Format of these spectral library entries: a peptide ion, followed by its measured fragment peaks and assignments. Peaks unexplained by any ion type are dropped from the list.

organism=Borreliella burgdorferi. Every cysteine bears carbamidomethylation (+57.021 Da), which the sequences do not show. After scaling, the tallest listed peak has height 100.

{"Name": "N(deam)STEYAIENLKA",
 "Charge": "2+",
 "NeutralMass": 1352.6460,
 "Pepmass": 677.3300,
 "peakList": {"102.055": [19, "imm(E)"],"136.076": [49, "imm(Y)"],"175.071": [22, "a2"],"185.056": [11, "b2-H2O"],"200.139": [11, "y2-H2O"],"201.123": [17, "y2-NH3"],"203.066": [21, "b2"],"218.150": [53, "y2"],"286.104": [67, "b3-H2O"],"304.114": [12, "b3"],"331.234": [17, "y3"],"357.178": [51, "int(IEN)"],"394.161": [13, "int(TEY)"],"415.147": [32, "b4-H2O"],"428.215": [26, "int(AIEN)"],"433.157": [15, "b4"],"445.278": [25, "y4"],"470.261": [12, "int(IENL)"],"574.321": [48, "y5"],"667.257": [14, "b6"],"687.405": [58, "y6"],"758.442": [87, "y7"],"921.505": [100, "y8"],"1050.549": [34, "y9"]}}
Confidence in the match: 99%

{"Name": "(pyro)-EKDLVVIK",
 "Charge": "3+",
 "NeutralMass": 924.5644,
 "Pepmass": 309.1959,
 "peakList": {"84.045": [3, "a1"],"84.081": [33, "imm(K-NH3)"],"86.097": [100, "imm(L/I)"],"129.103": [39, "y1-H2O"],"130.087": [34, "y1-NH3"],"147.113": [56, "y1"],"171.150": [2, "int(VV-CO)"],"185.165": [36, "int(LV-CO)"],"199.145": [2, "int(VV)"],"201.124": [10, "int(DL-CO)"],"213.160": [5, "int(LV)"],"222.124": [11, "b2-H2O"],"229.119": [3, "int(DL)"],"240.135": [20, "b2"],"242.187": [4, "y2-H2O"],"243.171": [1, "y2-NH3"],"260.198": [30, "y2"],"337.152": [17, "b3-H2O"],"355.162": [59, "b3"],"359.266": [14, "y3"],"440.252": [19, "a4"],"450.236": [2, "b4-H2O"],"458.335": [1, "y4"],"468.247": [23, "b4"]}}
Confidence in the match: 99%

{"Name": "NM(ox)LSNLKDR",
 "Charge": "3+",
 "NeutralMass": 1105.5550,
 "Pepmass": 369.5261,
 "peakList": {"84.081": [43, "imm(K-NH3)"],"86.097": [100, "imm(L/I)"],"87.056": [38, "a1"],"88.040": [14, "imm(D)"],"112.087": [9, "imm(R-NH3)"],"175.119": [60, "y1"],"198.088": [8, "b2-CH4SO"],"201.111": [7, "y3-NH3(2+)"],"262.086": [13, "b2"],"266.167": [8, "y4(2+)"],"290.146": [73, "y2"],"323.188": [8, "y5(2+)"],"358.191": [8, "y6-NH3(2+)"],"366.704": [91, "y6(2+)"],"418.241": [63, "y3"],"423.246": [21, "y7(2+)"],"531.325": [33, "y4"],"645.368": [22, "y5"],"715.377": [9, "y6-NH3"],"732.399": [35, "y6"]}}
Confidence in the match: 99%

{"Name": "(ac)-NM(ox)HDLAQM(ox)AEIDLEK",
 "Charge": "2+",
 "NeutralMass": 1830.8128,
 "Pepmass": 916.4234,
 "peakList": {"110.072": [54, "imm(H)"],"129.103": [38, "y1-H2O"],"130.087": [18, "y1-NH3"],"147.113": [37, "y1"],"258.145": [26, "y2-H2O"],"276.156": [27, "y2"],"358.162": [10, "int(EID)"],"366.178": [23, "int(HDL)"],"389.240": [36, "y3"],"437.216": [22, "int(HDLA)"],"504.268": [33, "y4"],"617.351": [19, "y5"],"732.872": [58, "y13-CH4SO(2+)"],"746.395": [11, "y6"],"755.864": [10, "y13-H2O(2+)"],"764.870": [93, "y13(2+)"],"765.372": [100, "y13(2+) M+1"],"817.430": [19, "y7"],"900.467": [19, "y8-CH4SO"],"964.466": [14, "y8"],"1028.526": [11, "y9-CH4SO"],"1092.523": [12, "y9"],"1099.564": [22, "y10-CH4SO"],"1163.561": [20, "y10"],"1212.645": [24, "y11-CH4SO"],"1276.646": [29, "y11"],"1327.671": [24, "y12-CH4SO"],"1391.670": [24, "y12"],"1464.730": [39, "y13-CH4SO"],"1465.733": [41, "y13-CH4SO M+1"],"1528.726": [35, "y13"],"1529.730": [41, "y13 M+1"]}}
Confidence in the match: 90%